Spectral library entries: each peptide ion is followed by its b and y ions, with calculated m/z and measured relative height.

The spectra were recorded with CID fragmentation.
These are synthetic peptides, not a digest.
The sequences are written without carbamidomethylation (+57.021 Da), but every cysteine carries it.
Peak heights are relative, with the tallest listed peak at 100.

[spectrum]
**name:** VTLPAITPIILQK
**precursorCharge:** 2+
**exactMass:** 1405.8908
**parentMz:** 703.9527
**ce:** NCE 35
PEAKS
388.255;2 y(3)
482.297;2 b(5)
501.340;1 y(4)
547.353;100 y(10)^2
595.381;7 b(6)
603.895;33 y(11)^2
711.476;8 y(6)
812.524;19 y(7)
925.608;6 y(8)
996.645;2 y(9)
1019.650;2 b(10)
1093.698;37 y(10)
1260.793;1 b(12)

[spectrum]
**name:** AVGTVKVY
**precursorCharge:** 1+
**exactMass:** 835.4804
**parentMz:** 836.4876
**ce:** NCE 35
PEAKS
329.182;4 b(4)
409.245;10 y(3)
428.250;12 b(5)
508.313;3 y(4)
556.345;11 b(6)
609.361;2 y(5)
655.414;100 b(7)
666.382;6 y(6)

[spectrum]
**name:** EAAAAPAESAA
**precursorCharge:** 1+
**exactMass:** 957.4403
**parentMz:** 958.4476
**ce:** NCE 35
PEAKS
377.167;1 y(4)
414.198;3 b(5)
511.251;3 b(6)
545.257;100 y(6)
582.288;6 b(7)
616.294;26 y(7)
687.331;6 y(8)
711.331;31 b(8)
758.368;8 y(9)
798.363;42 b(9)
869.400;83 b(10)

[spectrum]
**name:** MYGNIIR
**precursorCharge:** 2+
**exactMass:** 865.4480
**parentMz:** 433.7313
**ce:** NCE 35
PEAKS
175.119;4 y(1)
288.203;7 y(2)
295.111;26 b(2)
352.133;3 b(3)
368.211;3 y(6)^2
401.287;5 y(3)
466.175;2 b(4)
515.330;4 y(4)
572.352;100 y(5)
579.260;2 b(5)
692.344;2 b(6)
735.415;29 y(6)

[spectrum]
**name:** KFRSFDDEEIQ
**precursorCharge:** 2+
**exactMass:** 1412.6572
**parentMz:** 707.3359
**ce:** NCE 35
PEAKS
260.160;6 y(2)
432.272;3 b(3)
448.717;4 b(7)^2
513.238;4 b(8)^2
518.246;3 y(4)
519.304;1 b(4)
569.754;5 y(9)^2
577.759;32 b(9)^2
633.273;5 y(5)
634.301;100 b(10)^2
643.288;3 y(10)^2
666.372;3 b(5)
781.399;17 b(6)
896.426;21 b(7)
1025.469;7 b(8)
1138.501;4 y(9)
1154.511;21 b(9)
1267.595;26 b(10)
1285.570;5 y(10)

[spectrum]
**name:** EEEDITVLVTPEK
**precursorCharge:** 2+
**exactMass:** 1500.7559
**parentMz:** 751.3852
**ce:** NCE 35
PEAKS
259.092;2 b(2)
276.155;3 y(2)
373.208;28 y(3)
388.135;2 b(3)
443.766;2 y(8)^2
474.256;100 y(4)
500.308;2 y(9)^2
503.162;4 b(4)
557.821;1 y(10)^2
573.324;28 y(5)
616.246;13 b(5)
622.343;6 y(11)^2
686.408;65 y(6)
717.294;9 b(6)
785.477;15 y(7)
816.362;8 b(7)
886.524;48 y(8)
929.446;11 b(8)
999.608;5 y(9)
1028.515;34 b(9)
1114.635;6 y(10)
1129.562;13 b(10)
1226.615;2 b(11)
1243.678;8 y(11)
1355.658;4 b(12)

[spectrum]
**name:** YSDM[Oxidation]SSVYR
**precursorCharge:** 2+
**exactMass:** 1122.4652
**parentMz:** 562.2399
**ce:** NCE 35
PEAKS
175.119;8 y(1)
251.103;23 b(2)
262.645;4 y(4)^2
338.182;44 y(2)
366.130;13 b(3)
379.679;4 y(6)^2
437.251;54 y(3)
480.708;27 y(8)^2
513.165;21 b(4)
524.283;37 y(4)
600.197;8 b(5)
611.315;67 y(5)
687.229;4 b(6)
758.350;33 y(6)
786.297;10 b(7)
873.377;100 y(7)
949.361;8 b(8)
960.409;40 y(8)

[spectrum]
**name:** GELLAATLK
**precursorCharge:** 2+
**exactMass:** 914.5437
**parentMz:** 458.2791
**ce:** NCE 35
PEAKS
147.113;4 y(1)
187.071;32 b(2)
216.644;1 y(4)^2
260.197;7 y(2)
300.155;44 b(3)
361.245;16 y(3)
365.247;32 y(7)^2
413.239;41 b(4)
429.768;22 y(8)^2
432.282;30 y(4)
484.277;24 b(5)
503.319;77 y(5)
555.314;13 b(6)
616.403;83 y(6)
656.361;5 b(7)
729.487;100 y(7)
769.445;6 b(8)

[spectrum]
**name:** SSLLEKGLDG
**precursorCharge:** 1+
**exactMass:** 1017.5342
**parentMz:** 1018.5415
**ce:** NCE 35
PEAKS
401.239;4 b(4)
489.267;24 y(5)
530.282;17 b(5)
618.309;12 y(6)
658.377;7 b(6)
715.398;21 b(7)
731.393;8 y(7)
828.483;56 b(8)
844.477;4 y(8)
943.509;100 b(9)